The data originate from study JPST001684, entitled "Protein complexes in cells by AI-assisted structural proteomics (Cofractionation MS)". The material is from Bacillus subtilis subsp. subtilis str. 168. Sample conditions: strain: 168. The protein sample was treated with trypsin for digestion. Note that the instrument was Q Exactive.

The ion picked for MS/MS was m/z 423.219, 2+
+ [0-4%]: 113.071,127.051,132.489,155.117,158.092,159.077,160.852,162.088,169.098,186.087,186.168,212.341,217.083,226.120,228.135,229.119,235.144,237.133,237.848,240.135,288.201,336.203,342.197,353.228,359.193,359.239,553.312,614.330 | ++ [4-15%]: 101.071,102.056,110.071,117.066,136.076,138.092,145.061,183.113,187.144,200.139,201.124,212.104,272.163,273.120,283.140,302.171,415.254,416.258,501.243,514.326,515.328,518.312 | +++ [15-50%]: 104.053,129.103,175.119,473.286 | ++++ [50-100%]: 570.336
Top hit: SGMPNAIR
Probability: 0.99
Other possibilities: -
Elemental formula: C34H60N12O11S; Theoretical neutral mass: 844.4225 Da; Explained intensity: 53%; Bonds covered: 6 of 7; Taxon: Bacillus subtilis; Order not shown by the fragments: S1-G2
Peak identities: [(104.05, "imm(M)"), (117.07, "a2"), (127.05, "b2-H2O"), (145.06, "b2"), (158.09, "y1-NH3"), (175.12, "y1"), (186.09, "internal NA"), (212.10, "internal PN"), (283.14, "internal PNA"), (288.20, "y2"), (359.24, "y3"), (473.29, "y4"), (553.31, "y5-NH3"), (570.34, "y5")]